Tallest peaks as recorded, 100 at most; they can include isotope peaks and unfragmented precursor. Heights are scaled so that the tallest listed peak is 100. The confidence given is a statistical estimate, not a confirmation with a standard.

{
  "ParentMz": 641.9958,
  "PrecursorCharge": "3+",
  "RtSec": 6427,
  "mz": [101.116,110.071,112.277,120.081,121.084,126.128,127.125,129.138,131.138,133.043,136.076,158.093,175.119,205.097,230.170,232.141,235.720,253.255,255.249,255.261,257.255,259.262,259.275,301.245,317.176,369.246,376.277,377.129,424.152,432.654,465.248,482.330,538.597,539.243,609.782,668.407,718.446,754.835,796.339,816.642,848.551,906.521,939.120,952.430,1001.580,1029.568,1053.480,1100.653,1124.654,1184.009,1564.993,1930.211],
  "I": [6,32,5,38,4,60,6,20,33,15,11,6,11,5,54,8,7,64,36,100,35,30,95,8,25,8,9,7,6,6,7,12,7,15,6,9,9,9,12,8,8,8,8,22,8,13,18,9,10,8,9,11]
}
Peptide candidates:
  [TMT6plex]-RLWADTGVQEC[Carbamidomethyl]FGR, probability 99%
Modifications: a TMT 6/10/11-plex tag on the N-terminus and carbamidomethylation on C11
Formula: C81[13C]4H131N24[15N]O24S
Calculated mass: 1922.9624 Da
Matched intensity: 37%
Bonds covered: 7 of 13
Protein match: Guanine nucleotide-binding protein G(O) subunit alpha (MGAL_10B080115, A0A8B6BYM8)
Organism: Mytilus galloprovincialis
Residues whose order the peaks leave open: R1-D5, Q9-E10, C11-F12
What each peak is:
immonium F: 120.081
immonium F M+1: 121.084
reporter: 126.128
reporter: 127.125
reporter: 129.138
reporter: 131.138
immonium C(cam): 133.043
y1-NH3+: 158.093
y1+: 175.119
whole tag: 230.170
y2+: 232.141
b2-NH3+: 482.330
y4+: 539.243
b3-NH3+: 668.407
y6+: 796.339
y8+: 952.430
a7+: 1001.580
b7+: 1029.568
y9+: 1053.480

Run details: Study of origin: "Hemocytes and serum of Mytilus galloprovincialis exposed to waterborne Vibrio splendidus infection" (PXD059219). Source species: Mytilus galloprovincialis. Conditions of this sample: run type: fraction series; material: hemocytes; tmt mix: 5 control and 5 Vibrio splendidus infected pools; fraction: high pH fraction 6. The protease here was trypsin. Instrument for these spectra: LTQ Orbitrap Elite.